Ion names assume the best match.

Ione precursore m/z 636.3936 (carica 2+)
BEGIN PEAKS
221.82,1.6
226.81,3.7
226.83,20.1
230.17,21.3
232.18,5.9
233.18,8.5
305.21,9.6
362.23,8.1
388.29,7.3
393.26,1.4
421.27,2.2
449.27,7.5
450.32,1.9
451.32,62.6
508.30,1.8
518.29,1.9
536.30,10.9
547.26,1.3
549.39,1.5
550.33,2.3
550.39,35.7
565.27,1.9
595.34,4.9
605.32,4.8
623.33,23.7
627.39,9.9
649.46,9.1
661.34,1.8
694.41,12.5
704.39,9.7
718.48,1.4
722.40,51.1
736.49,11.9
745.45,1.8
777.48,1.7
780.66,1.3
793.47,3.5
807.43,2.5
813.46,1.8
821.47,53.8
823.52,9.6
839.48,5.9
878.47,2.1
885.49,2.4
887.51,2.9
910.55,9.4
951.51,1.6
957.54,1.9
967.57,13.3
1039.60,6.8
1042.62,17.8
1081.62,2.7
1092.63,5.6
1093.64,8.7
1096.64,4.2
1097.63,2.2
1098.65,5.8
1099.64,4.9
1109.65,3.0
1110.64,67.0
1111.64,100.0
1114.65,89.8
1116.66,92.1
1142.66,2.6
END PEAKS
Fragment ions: 305.21 -> whole tag, 362.23 -> b1, 421.27 -> a2, 449.27 -> b2, 451.32 -> y1, 508.30 -> a3, 518.29 -> b3-H2O, 536.30 -> b3, 550.39 -> y2, 595.34 -> a4, 605.32 -> b4-H2O, 623.33 -> b4, 627.39 -> precursor-H2O++, 649.46 -> y3, 694.41 -> a5, 704.39 -> b5-H2O, 718.48 -> y4-H2O, 722.40 -> b5, 736.49 -> y4, 793.47 -> a6, 821.47 -> b6, 823.52 -> y5, 910.55 -> y6
Best match: (tmtpro)-GSSSVVK(tmtpro)
Estimated probability: 0.99
Mass error: -1.2 ppm
Share of listed intensity explained: 40%
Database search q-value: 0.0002
Source protein: Alkylphosphonate utilization operon protein (phnA, Q6MJW4)
Position in protein: 73-79
Species: Bdellovibrio bacteriovorus

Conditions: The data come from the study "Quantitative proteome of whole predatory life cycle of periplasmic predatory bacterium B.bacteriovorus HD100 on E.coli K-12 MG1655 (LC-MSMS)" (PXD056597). Source organism: Bdellovibrio bacteriovorus HD100. Conditions of this sample: strain: HD100 and K-12 MG1655; material: cell pellet; genotype: wild type; medium: Ca/HEPES buffer. Protease used: trypsin. These spectra were measured on Orbitrap Fusion Lumos.